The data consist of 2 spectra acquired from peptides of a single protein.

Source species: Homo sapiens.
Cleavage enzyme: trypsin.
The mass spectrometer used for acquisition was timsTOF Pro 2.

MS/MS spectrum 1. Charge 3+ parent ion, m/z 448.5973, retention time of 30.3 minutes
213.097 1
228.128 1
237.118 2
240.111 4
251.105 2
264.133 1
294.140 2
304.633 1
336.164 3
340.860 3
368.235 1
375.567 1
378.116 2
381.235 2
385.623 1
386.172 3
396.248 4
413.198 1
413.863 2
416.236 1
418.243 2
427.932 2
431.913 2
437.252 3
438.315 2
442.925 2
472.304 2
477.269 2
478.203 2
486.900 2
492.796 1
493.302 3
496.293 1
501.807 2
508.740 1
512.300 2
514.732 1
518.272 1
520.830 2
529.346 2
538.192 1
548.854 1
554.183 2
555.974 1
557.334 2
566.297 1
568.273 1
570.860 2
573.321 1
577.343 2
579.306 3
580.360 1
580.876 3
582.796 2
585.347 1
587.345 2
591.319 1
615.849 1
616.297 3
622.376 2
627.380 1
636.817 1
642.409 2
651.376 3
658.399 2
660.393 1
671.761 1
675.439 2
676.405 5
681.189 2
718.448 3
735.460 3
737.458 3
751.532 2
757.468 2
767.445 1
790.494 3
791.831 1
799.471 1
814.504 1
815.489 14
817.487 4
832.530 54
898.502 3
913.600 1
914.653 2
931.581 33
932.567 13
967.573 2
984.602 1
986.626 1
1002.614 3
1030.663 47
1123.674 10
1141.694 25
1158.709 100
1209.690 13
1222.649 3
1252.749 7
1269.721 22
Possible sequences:
* GQQVVPLKYRR - 0.98
Annotation: {"368.235": "y5^2+", "442.925": "prec-NH3^3+", "585.347": "b10^2+", "591.319": "b6-H2O", "622.376": "y4", "658.399": "PLKYR internal", "718.448": "y5-NH3", "735.460": "y5", "815.489": "y6-NH3", "832.530": "y6", "931.581": "y7", "1030.663": "y8", "1141.694": "y9-NH3", "1158.709": "y9", "1269.721": "y10-NH3"}

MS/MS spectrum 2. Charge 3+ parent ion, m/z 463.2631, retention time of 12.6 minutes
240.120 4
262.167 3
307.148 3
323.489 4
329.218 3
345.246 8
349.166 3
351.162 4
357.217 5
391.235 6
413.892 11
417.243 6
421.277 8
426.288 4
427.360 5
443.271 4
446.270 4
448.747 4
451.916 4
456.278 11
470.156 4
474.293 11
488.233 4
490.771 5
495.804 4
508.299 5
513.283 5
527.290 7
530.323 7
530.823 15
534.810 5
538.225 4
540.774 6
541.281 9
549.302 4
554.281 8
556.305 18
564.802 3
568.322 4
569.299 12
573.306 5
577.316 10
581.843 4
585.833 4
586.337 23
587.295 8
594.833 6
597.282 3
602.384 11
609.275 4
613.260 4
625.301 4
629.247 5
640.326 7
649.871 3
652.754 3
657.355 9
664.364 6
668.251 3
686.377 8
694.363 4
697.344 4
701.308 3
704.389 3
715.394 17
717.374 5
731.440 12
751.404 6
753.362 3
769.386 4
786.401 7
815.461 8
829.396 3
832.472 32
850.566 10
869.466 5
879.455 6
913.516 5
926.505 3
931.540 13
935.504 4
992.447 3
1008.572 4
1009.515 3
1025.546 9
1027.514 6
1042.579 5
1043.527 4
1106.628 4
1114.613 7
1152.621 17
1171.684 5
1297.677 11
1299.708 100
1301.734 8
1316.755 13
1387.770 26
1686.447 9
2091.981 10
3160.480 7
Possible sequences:
* AQEKVTEKEVVK - 0.99
Annotation: {"329.218": "KVT internal", "345.246": "y3", "357.217": "y6-H2O^2+", "448.747": "b8-H2O^2+", "456.278": "y4-H2O", "474.293": "y4", "488.233": "TEKE internal", "530.323": "y9^2+", "556.305": "b5", "585.833": "y10-H2O^2+", "586.337": "y10-NH3^2+", "602.384": "y5", "640.326": "b6-NH3", "649.871": "y11-H2O^2+", "657.355": "b6", "731.440": "y6", "769.386": "b7-NH3", "786.401": "b7", "815.461": "y7-NH3", "832.472": "y7", "931.540": "y8", "1025.546": "b9-H2O", "1043.527": "b9", "1299.708": "y11-NH3", "1316.755": "y11", "1387.770": "prec"}

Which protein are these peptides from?
Periplakin (PPL, O60437).